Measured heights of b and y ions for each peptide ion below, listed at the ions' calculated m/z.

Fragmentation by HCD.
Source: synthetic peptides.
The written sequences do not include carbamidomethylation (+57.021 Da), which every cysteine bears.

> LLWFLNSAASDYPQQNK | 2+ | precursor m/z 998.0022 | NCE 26
147.113 700 "y1"
227.175 900 "b2"
261.156 1400 "y2"
389.214 800 "y3"
413.255 3501 "b3"
560.323 3401 "b4"
614.326 9999 "y5"
673.407 1700 "b5"
718.344 200 "y13²⁺"
777.389 3300 "y6"
787.450 900 "b6"
791.878 300 "y14²⁺"
874.482 1000 "b7"
884.918 1999 "y15²⁺"
892.416 1899 "y7"
941.460 300 "y16²⁺"
945.519 700 "b8"
979.448 5400 "y8"
1016.556 800 "b9"
1050.485 5600 "y9"
1103.588 300 "b10"
1121.522 5497 "y10"
1208.554 3899 "y11"
1218.615 700 "b11"
1322.597 6098 "y12"
1381.679 700 "b12"
1435.681 2199 "y13"
1582.750 1200 "y14"

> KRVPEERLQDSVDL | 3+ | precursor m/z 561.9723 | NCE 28
132.102 4499 "y1"
247.129 7201 "y2"
346.197 100 "y3"
448.259 200 "b7²⁺"
504.801 100 "b8²⁺"
568.830 600 "b9²⁺"
610.367 200 "b5"
626.344 1500 "b10²⁺"
669.860 2800 "b11²⁺"
719.394 7597 "b12²⁺"
776.908 9999 "b13²⁺"
778.407 800 "y13²⁺"

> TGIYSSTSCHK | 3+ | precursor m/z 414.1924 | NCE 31
147.113 1600 "y1"
159.076 2900 "b2"
272.160 1200 "b3"
284.172 3899 "y2"
316.645 600 "y5²⁺"
360.161 1200 "y6²⁺"
403.677 1800 "y7²⁺"
444.202 1899 "y3"
485.208 3000 "y8²⁺"
531.234 4799 "y4"
632.282 3798 "y5"
719.314 7099 "y6"
806.346 9999 "y7"
969.409 3899 "y8"

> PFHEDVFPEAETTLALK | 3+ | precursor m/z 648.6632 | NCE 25
147.113 300 "y1"
245.128 100 "b2"
260.197 200 "y2"
313.632 300 "b5²⁺"
331.234 300 "y3"
363.166 600 "b6²⁺"
382.187 200 "b3"
436.701 800 "b7²⁺"
444.318 200 "y4"
485.227 400 "b8²⁺"
511.230 200 "b4"
536.798 9999 "y10²⁺"
545.366 400 "y5"
549.748 800 "b9²⁺"
585.267 400 "b10²⁺"
610.332 1000 "y11²⁺"
626.257 800 "b5"
646.413 1400 "y6"
649.788 200 "b11²⁺"
725.325 3601 "b6"
775.456 1500 "y7"
846.493 2600 "y8"
872.394 6000 "b7"
975.536 1200 "y9"
1072.589 3000 "y10"
1098.489 400 "b9"
1169.526 100 "b10"

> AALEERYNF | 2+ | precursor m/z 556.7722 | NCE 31
143.081 3701 "b2"
166.086 1999 "y1"
256.166 1999 "b3"
280.129 600 "y2"
385.208 400 "b4"
485.735 1300 "y7²⁺"
521.254 100 "y8²⁺"
599.294 1400 "y4"
670.352 900 "b6"
728.336 6401 "y5"
833.415 900 "b7"
857.379 9999 "y6"
947.458 1200 "b8"
970.463 6000 "y7"
1041.500 900 "y8"

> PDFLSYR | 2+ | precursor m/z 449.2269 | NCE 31
175.119 1500 "y1"
213.087 5097 "b2"
338.182 500 "y2"
360.155 1500 "b3"
425.214 3501 "y3"
538.298 3501 "y4"
685.367 8500 "y5"
800.394 9999 "y6"

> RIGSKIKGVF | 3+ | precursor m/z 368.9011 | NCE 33
166.086 9999 "y1"
265.155 200 "y2"
270.192 800 "b2"
271.674 200 "b5²⁺"
327.214 1999 "b3"
328.216 1000 "b6²⁺"
392.264 1899 "b7²⁺"
414.246 3401 "b4"
420.774 2199 "b8²⁺"
450.271 2099 "y4"
470.309 1300 "b9²⁺"
542.341 5097 "b5"
563.355 800 "y5"
655.425 1999 "b6"
783.520 2099 "b7"
840.541 300 "b8"

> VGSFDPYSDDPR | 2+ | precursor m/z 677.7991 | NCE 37
157.097 600 "b2"
175.119 800 "y1"
244.129 500 "b3"
272.172 9999 "y2"
506.225 100 "b5"
589.258 200 "y5"
752.321 100 "y6"
849.374 1300 "y7"
964.401 200 "y8"